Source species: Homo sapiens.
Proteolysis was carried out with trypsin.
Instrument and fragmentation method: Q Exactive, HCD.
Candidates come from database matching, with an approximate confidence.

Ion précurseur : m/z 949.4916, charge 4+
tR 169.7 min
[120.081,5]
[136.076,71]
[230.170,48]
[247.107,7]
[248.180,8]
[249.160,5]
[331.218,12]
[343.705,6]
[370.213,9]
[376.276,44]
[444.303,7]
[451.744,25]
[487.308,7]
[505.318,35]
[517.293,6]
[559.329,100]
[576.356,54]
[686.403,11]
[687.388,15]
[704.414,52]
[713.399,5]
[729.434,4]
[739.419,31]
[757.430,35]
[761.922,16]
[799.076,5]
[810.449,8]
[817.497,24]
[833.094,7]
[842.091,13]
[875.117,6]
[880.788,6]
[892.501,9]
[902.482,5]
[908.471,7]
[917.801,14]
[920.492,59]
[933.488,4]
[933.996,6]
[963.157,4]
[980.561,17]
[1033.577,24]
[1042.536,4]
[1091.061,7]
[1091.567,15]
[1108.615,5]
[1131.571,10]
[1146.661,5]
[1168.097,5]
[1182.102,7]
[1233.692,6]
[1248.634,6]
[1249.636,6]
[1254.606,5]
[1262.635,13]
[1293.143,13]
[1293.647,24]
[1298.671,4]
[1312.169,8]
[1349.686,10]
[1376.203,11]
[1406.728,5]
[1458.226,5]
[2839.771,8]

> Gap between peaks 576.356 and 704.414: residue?
Subtraction gives 128.058, which matches the residue mass of glutamine (Q) (128.059).

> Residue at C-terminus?
K, lysine.

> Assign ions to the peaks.
376.276,y1
505.318,y2
576.356,y3
704.414,y4
817.497,y5
980.561,y6
1108.615,y7
1042.536,y14++
1091.061,y15++
331.218,b1
444.303,b2
559.329,b3
757.430,b5
920.492,b6
1033.577,b7
1146.661,b8
1233.692,b9
487.308,y2-H2O
686.403,y4-H2O
687.388,y4-NH3
343.705,y4-H2O++
739.419,b5-H2O
902.482,b6-H2O
729.434,a5
892.501,a6
933.488,prec-CH4SO++++
120.081,imm F
136.076,imm Y
230.170,cleaved tag
1091.567,y15++ isotope

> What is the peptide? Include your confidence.
(+229.16)-TLDPTYILSYM(+15.99)APWFREEEVQYIQAEK(+229.16)
Certainty: 99%

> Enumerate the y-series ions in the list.
y1, y2, y3, y4, y5, y6, y7, y14 and y15.

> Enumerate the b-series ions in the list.
b1, b2, b3, b5, b6, b7, b8 and b9.

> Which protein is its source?
Antiviral innate immune response receptor RIG-I (RIGI, O95786), residues 19 to 45.

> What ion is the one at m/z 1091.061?
m/z 1091.061 is labelled y15++, which refers to the last 15 residues (PWFREEEVQYIQAEK), charge 2+.